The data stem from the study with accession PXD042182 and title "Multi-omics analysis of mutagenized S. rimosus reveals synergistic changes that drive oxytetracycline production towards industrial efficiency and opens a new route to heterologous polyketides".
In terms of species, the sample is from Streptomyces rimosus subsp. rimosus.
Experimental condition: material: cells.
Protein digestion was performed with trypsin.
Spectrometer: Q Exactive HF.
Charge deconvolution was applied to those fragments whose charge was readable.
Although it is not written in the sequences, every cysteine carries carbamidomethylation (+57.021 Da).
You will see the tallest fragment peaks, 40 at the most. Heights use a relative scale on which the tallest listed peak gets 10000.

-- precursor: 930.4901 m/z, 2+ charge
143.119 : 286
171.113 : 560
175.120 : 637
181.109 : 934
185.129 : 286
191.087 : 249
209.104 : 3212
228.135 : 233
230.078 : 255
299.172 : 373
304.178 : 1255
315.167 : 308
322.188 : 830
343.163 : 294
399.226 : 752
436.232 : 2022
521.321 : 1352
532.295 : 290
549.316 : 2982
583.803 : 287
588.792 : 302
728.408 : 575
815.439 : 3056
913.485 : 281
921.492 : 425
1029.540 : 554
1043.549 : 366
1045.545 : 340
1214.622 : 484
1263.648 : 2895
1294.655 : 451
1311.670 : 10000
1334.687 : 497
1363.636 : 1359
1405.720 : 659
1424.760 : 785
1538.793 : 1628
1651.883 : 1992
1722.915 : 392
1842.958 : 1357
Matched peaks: 175.120 = y1; 181.109 = a2; 185.129 = int AL; 209.104 = b2; 228.135 = int LN; 299.172 = int ALN; 304.178 = b3-H2O; 322.188 = b3; 343.163 = int NLD; 436.232 = b4; 521.321 = a5; 532.295 = b5-NH3; 549.316 = b5; 728.408 = y7; 815.439 = y8; 913.485 = b9-NH3; 921.492 = p-H2O^2+; 1043.549 = y10; 1045.545 = b10; 1214.622 = y12; 1311.670 = y13; 1424.760 = y14; 1538.793 = y15; 1651.883 = y16; 1722.915 = y17
Putative IDs: {"HALNLPGNLDSPGGQLTR": "99%"}
Modifications: none | Molecular formula: C79H130N26O26 | Calculated mass: 1858.9650 Da | Explained intensity: 76% | Bonds covered: 10 of 17 | Neutral mass: 1858.966 Da